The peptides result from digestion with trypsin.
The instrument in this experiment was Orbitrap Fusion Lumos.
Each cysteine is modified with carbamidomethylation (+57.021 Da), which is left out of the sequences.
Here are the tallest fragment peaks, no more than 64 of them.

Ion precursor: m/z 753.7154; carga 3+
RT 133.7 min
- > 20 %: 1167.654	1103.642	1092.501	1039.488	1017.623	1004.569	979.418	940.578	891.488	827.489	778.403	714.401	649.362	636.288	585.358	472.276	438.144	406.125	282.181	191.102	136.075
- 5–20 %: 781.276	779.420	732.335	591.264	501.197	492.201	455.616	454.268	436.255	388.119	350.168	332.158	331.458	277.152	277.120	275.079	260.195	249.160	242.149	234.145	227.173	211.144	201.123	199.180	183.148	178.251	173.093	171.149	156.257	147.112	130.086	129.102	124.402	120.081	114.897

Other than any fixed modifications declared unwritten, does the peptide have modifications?
Yes, it has oxidation on M15.

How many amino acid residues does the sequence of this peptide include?
Residue count: 18.

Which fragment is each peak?
891.488 -> y7; 979.418 -> b8; 136.075 -> immonium Y; 1004.569 -> y8; 778.403 -> y6; 827.489 -> y7-CH4SO; 940.578 -> y8-CH4SO; 714.401 -> y6-CH4SO; 1103.642 -> y9-CH4SO; 636.288 -> b5; 1167.654 -> y9; 438.144 -> internal CNY; 585.358 -> y5-CH4SO; 406.125 -> internal EEM[Oxidation]; 1092.501 -> b9; 649.362 -> y5; 199.180 -> internal LI-CO; 388.119 -> internal EEM[Oxidation]-H2O; 147.112 -> y1; 171.149 -> a2; 275.079 -> internal CN; 732.335 -> b6-NH3; 260.195 -> y2; 227.173 -> internal LI; 130.086 -> y1-NH3; 129.102 -> y1-H2O

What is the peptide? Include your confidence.
* VVCNYLDDIYLIEEM[Oxidation]LLK | confident

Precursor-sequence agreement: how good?
The calculated value is m/z 753.7144, and the resulting error is +1.3 ppm.

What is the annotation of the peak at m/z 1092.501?
m/z 1092.501 is identified as b9, representing the first 9 residues (VVCNYLDDI), charge 1+.